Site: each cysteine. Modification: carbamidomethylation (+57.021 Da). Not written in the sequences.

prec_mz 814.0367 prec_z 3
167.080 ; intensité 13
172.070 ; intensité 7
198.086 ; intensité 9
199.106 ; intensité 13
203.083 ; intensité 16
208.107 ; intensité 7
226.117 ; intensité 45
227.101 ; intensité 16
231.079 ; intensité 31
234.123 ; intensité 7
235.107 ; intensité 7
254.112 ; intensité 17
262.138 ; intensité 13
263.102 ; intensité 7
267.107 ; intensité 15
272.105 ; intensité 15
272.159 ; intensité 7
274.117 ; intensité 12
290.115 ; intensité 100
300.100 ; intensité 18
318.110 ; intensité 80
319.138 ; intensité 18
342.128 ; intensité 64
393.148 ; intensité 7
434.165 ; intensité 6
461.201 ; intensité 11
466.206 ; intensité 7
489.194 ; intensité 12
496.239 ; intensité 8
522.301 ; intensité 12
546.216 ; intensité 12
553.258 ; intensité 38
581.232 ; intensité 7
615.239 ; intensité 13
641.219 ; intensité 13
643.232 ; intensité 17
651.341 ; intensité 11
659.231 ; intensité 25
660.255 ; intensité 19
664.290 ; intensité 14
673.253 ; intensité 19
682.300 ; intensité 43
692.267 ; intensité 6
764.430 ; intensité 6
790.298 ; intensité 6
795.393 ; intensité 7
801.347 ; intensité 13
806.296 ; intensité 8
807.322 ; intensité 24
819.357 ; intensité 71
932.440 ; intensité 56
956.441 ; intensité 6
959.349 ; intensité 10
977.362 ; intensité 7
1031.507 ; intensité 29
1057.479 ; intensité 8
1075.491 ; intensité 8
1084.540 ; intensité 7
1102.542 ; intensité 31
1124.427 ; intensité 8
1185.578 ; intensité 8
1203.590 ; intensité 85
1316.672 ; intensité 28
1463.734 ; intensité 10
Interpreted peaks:
y2 +DK	262.138
y4 +SF	496.239
y5 +G	553.258
y6 +E	682.300
y7 +H	819.357
y8 +I	932.440
y9 +V	1031.507
y10 +A	1102.542
y11 +T	1203.590
y12 +I	1316.672
y13 +F	1463.734
b2 +[+42.0106]-MG	231.079
b3 +S	318.110
b6 +PED	659.231
b7 +F	806.296
b9 +GN	977.362
b10 +F	1124.427
y6-H2O	664.290
y7-H2O	801.347
y10-H2O	1084.540
y11-H2O	1185.578
b3-H2O	300.100
b6-H2O	641.219
b9-H2O	959.349
a2	203.083
a3	290.115
GN internal	172.070
PE-CO internal	199.106
PE internal	227.101
SF internal	235.107
DF internal	263.102
HE internal	267.107
TAV internal	272.159
FGN internal	319.138
PED internal	342.128
DFGN internal	434.165
FGNF internal	466.206
PEDF internal	489.194
PEDFG internal	546.216
PEDFGN internal	660.255
Putative peptide: [+42.0106]-MGSPEDFGNFITAVIHEGSFDK
Estimated probability: 85%
Modifications: acetylation on the N-terminus | Precursor error: -7.0 ppm | Explained intensity: 77% | Bonds covered: 15 of 21 | Organism: Flavobacterium johnsoniae | Precursor neutral mass: 2439.088 Da

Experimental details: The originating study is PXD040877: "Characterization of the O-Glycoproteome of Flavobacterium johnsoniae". Sampled organism(s): Flavobacterium johnsoniae UW101. Sample details: strain: UW101; material: soluble fraction; extract: SDS-PAGE gel bands, trypsin digest. The proteins had been digested by trypsin. Source instrument: Orbitrap Fusion Lumos.